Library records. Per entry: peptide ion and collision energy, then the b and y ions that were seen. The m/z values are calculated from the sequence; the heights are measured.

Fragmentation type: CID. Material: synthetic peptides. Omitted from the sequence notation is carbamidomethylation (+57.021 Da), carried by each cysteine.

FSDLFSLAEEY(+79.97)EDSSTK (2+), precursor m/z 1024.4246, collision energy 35
  335.193: I = 5 y3
  350.135: I = 5 b3
  422.225: I = 8 y4
  463.219: I = 8 b4
  519.687: I = 3 y8²⁺
  537.251: I = 8 y5
  584.208: I = 3 y9²⁺
  610.287: I = 19 b5
  619.727: I = 3 y10²⁺
  666.294: I = 12 y6
  676.269: I = 3 y11²⁺
  697.319: I = 8 b6
  719.785: I = 6 y12²⁺
  793.319: I = 9 y13²⁺
  810.403: I = 26 b7
  849.861: I = 7 y14²⁺
  881.440: I = 28 b8
  907.374: I = 12 y15²⁺
  909.324: I = 33 y7
  950.890: I = 24 y16²⁺
  1010.483: I = 26 b9
  1038.366: I = 20 y8
  1139.526: I = 20 b10
  1167.409: I = 19 y9
  1238.446: I = 100 y10
  1351.530: I = 27 y11
  1382.555: I = 7 b11
  1438.562: I = 73 y12
  1511.598: I = 5 b12
  1585.630: I = 17 y13
  1626.625: I = 8 b13
  1698.715: I = 3 y14
  1713.657: I = 4 b14
  1800.689: I = 2 b15
  1900.774: I = 1 y16
  1901.736: I = 5 b16

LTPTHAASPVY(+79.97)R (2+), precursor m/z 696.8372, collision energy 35
  418.149: I = 2 y2
  490.721: I = 11 y8²⁺
  541.245: I = 5 y9²⁺
  550.298: I = 6 b5
  589.771: I = 100 y10²⁺
  614.270: I = 12 y4
  621.336: I = 8 b6
  640.295: I = 6 y11²⁺
  701.302: I = 5 y5
  772.339: I = 15 y6
  779.405: I = 5 b8
  843.376: I = 17 y7
  980.435: I = 6 y8
  1081.483: I = 3 y9
  1178.535: I = 3 y10
  1218.555: I = 1 b11

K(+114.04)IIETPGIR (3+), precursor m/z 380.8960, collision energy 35
  175.119: I = 1 y1
  221.642: I = 100 y4²⁺
  235.160: I = 4 b3²⁺
  272.166: I = 12 y5²⁺
  288.203: I = 2 y2
  299.682: I = 6 b4²⁺
  336.687: I = 19 y6²⁺
  345.224: I = 19 y3
  350.205: I = 44 b5²⁺
  356.229: I = 31 b2
  393.229: I = 2 y7²⁺
  398.732: I = 8 b6²⁺
  427.243: I = 1 b7²⁺
  442.277: I = 66 y4
  449.771: I = 1 y8²⁺
  469.313: I = 4 b3
  543.325: I = 6 y5
  598.356: I = 14 b4
  672.367: I = 3 y6
  699.404: I = 29 b5